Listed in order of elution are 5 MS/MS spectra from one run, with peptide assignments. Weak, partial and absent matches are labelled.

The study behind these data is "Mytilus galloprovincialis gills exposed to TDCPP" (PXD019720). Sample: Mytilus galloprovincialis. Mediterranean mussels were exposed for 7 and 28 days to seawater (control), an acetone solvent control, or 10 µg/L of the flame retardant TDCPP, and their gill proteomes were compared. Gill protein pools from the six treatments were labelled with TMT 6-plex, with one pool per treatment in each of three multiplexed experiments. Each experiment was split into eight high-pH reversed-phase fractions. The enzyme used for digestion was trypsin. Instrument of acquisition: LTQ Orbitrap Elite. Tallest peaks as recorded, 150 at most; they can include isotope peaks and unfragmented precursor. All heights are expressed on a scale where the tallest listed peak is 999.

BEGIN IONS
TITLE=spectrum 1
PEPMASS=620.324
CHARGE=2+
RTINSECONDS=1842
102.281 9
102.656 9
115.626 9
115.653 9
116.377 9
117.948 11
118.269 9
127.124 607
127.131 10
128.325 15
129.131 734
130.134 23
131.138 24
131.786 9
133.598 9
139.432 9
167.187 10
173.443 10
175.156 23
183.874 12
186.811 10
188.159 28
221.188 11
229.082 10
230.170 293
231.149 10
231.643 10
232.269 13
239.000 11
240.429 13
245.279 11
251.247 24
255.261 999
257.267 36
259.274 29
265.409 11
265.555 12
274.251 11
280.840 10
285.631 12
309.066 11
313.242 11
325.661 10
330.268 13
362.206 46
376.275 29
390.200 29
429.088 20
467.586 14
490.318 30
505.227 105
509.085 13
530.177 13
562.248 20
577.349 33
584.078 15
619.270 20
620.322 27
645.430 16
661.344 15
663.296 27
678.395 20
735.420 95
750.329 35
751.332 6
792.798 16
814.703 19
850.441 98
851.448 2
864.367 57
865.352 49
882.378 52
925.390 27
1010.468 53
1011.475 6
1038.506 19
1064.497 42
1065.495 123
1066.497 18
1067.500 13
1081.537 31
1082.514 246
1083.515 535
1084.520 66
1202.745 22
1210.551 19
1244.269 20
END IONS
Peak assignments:
mz,ion
376.275,y1
490.318,y2
577.349,y3
678.395,y4
735.420,y5
505.227,b2
562.248,b3
663.296,b4
750.329,b5
864.367,b6
620.322,prec 2+
230.170,cleaved tag
127.124,reporter ion
127.131,reporter ion
129.131,reporter ion
130.134,reporter ion
131.138,reporter ion
751.332,b5 M+1
Best candidate: [+229.1629]-DC[+57.0215]GTSNK[+229.1629]
Assignment confidence: 50%
Other contenders: [+229.1629]-C[+57.0215]DGTSNK[+229.1629], 10%

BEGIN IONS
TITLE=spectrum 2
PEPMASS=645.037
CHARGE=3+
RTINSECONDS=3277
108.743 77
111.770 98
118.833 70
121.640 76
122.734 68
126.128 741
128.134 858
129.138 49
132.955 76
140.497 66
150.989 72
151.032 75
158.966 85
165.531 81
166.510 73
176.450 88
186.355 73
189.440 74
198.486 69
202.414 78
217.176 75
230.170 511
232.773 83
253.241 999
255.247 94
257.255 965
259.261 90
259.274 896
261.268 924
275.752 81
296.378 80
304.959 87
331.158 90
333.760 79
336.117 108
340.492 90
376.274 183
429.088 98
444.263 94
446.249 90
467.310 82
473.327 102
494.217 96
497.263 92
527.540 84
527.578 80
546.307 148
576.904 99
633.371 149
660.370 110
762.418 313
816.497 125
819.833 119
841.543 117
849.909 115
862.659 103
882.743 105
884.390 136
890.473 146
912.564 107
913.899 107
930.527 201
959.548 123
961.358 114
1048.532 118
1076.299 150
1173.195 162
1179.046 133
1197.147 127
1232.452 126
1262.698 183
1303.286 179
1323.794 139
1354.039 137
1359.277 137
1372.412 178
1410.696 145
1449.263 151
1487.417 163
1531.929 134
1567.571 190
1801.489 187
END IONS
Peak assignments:
mz,ion
376.274,y1
633.371,y3
762.418,y4
890.473,y5
816.497,b3
930.527,b4
230.170,cleaved tag
126.128,reporter ion
128.134,reporter ion
129.138,reporter ion
Best candidate: [+229.1629]-K[+229.1629]NDNIQEQEK[+229.1629]
Assignment confidence: 85%
Other contenders: nothing close
Monoisotopic mass: 1932.0885 Da

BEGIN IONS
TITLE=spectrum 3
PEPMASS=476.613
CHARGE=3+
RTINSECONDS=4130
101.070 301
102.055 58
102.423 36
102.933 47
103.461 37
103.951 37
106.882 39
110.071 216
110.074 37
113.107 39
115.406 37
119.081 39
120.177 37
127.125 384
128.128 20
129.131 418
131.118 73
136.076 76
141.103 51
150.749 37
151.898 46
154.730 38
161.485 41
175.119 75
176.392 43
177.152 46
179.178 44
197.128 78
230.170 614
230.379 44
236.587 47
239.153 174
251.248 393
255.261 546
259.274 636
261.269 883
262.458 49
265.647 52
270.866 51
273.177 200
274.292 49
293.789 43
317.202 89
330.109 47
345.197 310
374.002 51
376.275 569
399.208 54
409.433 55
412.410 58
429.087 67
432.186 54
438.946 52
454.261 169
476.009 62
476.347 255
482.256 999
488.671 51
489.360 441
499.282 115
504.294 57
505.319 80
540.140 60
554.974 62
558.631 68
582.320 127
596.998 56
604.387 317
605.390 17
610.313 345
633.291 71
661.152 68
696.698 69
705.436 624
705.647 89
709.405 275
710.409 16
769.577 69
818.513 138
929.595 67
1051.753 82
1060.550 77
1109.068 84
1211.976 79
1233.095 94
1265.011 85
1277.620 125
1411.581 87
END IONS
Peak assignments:
mz,ion
376.275,y1
489.360,y2
604.387,y3
705.436,y4
818.513,y5
345.197,b1
482.256,b2
610.313,b3
317.202,a1
454.261,a2
582.320,a3
101.070,Q immonium
110.071,H immonium
230.170,cleaved tag
127.125,reporter ion
128.128,reporter ion
129.131,reporter ion
605.390,y3 M+1
Best candidate: [+229.1629]-DHQITDIK[+229.1629]
Assignment confidence: 95%
Other contenders: nothing close
Monoisotopic mass: 1426.8186 Da

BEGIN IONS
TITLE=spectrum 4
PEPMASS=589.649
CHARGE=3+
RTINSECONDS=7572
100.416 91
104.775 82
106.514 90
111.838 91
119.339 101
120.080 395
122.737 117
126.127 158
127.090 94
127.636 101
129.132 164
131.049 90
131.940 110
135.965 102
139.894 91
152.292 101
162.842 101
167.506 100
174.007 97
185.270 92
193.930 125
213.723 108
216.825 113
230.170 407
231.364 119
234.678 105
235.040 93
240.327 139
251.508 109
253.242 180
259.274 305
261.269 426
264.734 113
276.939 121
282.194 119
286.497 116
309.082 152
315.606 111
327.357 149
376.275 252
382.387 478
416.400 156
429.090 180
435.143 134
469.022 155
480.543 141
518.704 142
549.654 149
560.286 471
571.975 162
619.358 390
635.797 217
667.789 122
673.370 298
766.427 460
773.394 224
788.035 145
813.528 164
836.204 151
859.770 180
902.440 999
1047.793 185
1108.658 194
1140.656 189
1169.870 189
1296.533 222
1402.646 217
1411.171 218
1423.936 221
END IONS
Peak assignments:
mz,ion
376.275,y1
619.358,y3
766.427,y4
560.286,b3
673.370,b4
902.440,b6
120.080,F immonium
230.170,cleaved tag
126.127,reporter ion
129.132,reporter ion
Best candidate: [+229.1629]-ESNLNDVFENK[+229.1629]
Assignment confidence: 85%
Other contenders: nothing close
Monoisotopic mass: 1765.9252 Da

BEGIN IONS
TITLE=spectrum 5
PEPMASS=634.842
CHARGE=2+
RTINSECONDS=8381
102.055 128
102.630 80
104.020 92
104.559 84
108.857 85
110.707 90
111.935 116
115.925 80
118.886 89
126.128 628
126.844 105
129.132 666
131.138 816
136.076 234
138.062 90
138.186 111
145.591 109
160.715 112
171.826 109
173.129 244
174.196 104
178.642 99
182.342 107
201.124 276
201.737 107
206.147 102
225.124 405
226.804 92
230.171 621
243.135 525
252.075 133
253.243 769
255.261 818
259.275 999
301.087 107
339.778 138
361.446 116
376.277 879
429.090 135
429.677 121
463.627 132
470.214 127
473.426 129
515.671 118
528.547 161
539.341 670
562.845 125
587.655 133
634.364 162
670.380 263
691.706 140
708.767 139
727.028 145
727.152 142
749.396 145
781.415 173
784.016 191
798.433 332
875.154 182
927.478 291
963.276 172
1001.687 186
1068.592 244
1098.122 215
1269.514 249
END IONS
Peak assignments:
mz,ion
376.277,y1
539.341,y2
670.380,y3
798.433,y4
927.478,y5
243.135,b2
781.415,y4-NH3
225.124,b2-H2O
102.055,E immonium
136.076,Y immonium
230.171,cleaved tag
126.128,reporter ion
129.132,reporter ion
131.138,reporter ion
Best candidate: [+42.0106]-VTVEQMYK[+229.1629]
Assignment confidence: 95%
Other contenders: nothing close
Monoisotopic mass: 1267.6685 Da